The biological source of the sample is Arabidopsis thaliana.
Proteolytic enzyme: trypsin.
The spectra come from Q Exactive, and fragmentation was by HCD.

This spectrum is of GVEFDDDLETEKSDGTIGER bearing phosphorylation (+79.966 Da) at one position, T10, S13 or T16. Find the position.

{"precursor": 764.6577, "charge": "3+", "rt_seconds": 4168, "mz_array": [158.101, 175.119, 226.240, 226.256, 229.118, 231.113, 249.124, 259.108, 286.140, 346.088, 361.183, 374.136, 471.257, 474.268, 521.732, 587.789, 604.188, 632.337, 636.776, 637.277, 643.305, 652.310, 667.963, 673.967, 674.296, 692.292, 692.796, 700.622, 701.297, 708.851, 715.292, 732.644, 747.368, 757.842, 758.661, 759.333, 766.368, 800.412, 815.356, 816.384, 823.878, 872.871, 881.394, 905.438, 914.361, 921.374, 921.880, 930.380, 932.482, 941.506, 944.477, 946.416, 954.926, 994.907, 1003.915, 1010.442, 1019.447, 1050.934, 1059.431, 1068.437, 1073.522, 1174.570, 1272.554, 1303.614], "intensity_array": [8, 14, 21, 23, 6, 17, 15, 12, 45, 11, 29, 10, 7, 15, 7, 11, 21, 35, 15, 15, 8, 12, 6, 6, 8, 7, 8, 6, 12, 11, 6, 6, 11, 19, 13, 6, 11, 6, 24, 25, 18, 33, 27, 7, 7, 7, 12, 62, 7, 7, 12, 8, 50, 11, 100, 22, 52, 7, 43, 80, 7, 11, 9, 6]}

GVEFDDDLETEKS[Phospho]DGTIGER, modified at S13. S13 fits y9++ at 521.732 and y8 at 914.361; the alternative, T10, fails to. The observation of y6 at 632.337 and y7 at 747.368 is consistent with S13 and inconsistent with T16.

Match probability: 99%
Peak annotations:
y1	175.119
y3	361.183
y4	474.268
y6	632.337
y7	747.368
y8	914.361
y9++	521.732
y11	1272.554
y11++	636.776
y12++	701.297
y13++	757.842
y14++	815.356
y15++	872.871
y16++	930.380
y17++	1003.915
y18++	1068.437
b3	286.140
b18++	994.907
b19++	1059.431
y8-H3PO4	816.384
y9-H3PO4	944.477
y10-H3PO4	1073.522
y11-H3PO4	1174.570
y11-H3PO4++	587.789
y12-H3PO4	1303.614
y12-H3PO4++	652.310
y12-H2O++	692.292
y13-H3PO4++	708.851
y14-H3PO4++	766.368
y15-H3PO4++	823.878
y16-H3PO4++	881.394
y16-H2O++	921.374
y17-H3PO4++	954.926
y18-H3PO4++	1019.447
b19-H3PO4++	1010.442
precursor-H2O+++	758.661
internal-VE	229.118
internal-DDD	346.088
y11++ 13C	637.277
y12-H2O++ 13C	692.796
y16-H2O++ 13C	921.880